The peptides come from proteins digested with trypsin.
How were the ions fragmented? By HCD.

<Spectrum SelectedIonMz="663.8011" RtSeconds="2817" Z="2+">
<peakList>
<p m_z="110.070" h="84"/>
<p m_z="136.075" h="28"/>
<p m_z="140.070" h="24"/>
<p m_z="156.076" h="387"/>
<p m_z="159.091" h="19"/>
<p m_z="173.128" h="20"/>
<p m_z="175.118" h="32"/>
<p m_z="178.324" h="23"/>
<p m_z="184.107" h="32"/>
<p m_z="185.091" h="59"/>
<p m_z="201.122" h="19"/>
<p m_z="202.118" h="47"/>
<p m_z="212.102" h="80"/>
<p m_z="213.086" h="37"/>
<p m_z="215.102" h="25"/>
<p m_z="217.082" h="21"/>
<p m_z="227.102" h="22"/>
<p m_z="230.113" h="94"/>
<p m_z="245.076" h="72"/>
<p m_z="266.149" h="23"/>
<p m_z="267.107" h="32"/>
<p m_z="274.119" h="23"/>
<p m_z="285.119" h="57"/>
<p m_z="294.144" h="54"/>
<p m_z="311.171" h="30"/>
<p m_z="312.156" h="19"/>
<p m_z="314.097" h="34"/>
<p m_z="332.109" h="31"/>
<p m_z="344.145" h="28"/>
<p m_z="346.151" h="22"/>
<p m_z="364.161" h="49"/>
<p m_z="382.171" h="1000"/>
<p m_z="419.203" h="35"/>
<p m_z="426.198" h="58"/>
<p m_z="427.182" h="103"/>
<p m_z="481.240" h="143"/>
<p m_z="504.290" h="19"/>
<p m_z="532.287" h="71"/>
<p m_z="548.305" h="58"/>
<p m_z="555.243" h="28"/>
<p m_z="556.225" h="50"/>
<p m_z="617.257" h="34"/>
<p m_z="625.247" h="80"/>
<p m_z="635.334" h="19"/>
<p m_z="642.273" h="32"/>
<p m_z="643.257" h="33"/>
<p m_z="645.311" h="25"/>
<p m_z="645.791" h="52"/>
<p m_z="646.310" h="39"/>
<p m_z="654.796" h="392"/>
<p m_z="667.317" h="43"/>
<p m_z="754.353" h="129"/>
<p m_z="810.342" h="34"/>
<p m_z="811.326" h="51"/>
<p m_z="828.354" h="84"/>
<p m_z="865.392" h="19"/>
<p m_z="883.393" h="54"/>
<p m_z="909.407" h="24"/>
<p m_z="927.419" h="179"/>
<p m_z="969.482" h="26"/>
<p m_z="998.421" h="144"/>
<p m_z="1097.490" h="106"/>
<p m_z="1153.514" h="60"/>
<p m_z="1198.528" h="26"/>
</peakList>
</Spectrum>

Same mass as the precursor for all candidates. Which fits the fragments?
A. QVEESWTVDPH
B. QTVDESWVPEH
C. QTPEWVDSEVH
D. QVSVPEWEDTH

It is B, QTVDESWVPEH. b and y ions matched: 3 for A, 11 for B, 4 for C and 3 for D.

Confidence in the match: confident, 99%
Explained peaks: 156.076: y1; 285.119: y2; 382.171: y3; 481.240: y4; 667.317: y5; 754.353: y6; 883.393: y7; 998.421: y8; 1097.490: y9; 1198.528: y10; 230.113: b2; 267.107: y2-H2O; 364.161: y3-H2O; 865.392: y7-H2O; 212.102: b2-H2O; 213.086: b2-NH3; 311.171: b3-H2O; 312.156: b3-NH3; 426.198: b4-H2O; 427.182: b4-NH3; 555.243: b5-H2O; 556.225: b5-NH3; 642.273: b6-H2O; 643.257: b6-NH3; 828.354: b7-H2O; 927.419: b8-H2O; 1153.514: b10-H2O; 202.118: a2; 654.796: precursor-H2O(2+); 173.128: internal-TV-CO; 201.122: internal-TV; 215.102: internal-VD; 217.082: internal-ES; 227.102: internal-PE; 245.076: internal-DE; 274.119: internal-SW; 314.097: internal-DES-H2O; 332.109: internal-DES; 344.145: internal-VDE; 110.070: H immonium; 159.091: W immonium